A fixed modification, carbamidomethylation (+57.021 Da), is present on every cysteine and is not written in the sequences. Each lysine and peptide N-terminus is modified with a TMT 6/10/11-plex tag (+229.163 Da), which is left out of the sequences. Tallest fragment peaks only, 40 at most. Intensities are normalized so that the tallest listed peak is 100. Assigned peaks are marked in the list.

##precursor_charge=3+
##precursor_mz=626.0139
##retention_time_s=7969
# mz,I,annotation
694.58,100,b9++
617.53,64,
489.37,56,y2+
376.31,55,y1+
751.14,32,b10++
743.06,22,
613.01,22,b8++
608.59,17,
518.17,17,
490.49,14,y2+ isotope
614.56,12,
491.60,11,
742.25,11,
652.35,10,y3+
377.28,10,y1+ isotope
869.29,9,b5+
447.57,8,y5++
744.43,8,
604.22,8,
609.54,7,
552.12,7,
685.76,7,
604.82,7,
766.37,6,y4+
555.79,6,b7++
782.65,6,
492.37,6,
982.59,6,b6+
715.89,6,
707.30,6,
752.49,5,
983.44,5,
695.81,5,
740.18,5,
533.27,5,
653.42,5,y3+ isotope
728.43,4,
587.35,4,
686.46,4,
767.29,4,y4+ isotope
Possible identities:
- EAFEYLQNYIK (prob. 0.99)
Mods: only the fixed ones
Calculated mass: 1875.0184 Da
Precursor mass error: +0.8 ppm
Bond coverage: 6 of 10
Protein match: 40S ribosomal protein S12 (PAPYR_5805, A0ABQ8UL29)
Residues: 378-388
Precursor neutral mass: 1875.020 Da
Stretches of unproven order: E1-Y5

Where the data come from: Source organism: Paratrimastix pyriformis. Sample details: material: cells; tmt channels: differential centrifugation subcellular fractions (LOPIT). Proteolysis: trypsin. MS/MS on Orbitrap Fusion, fragmentation by CID. Fragment tolerance: 0.5 m/z.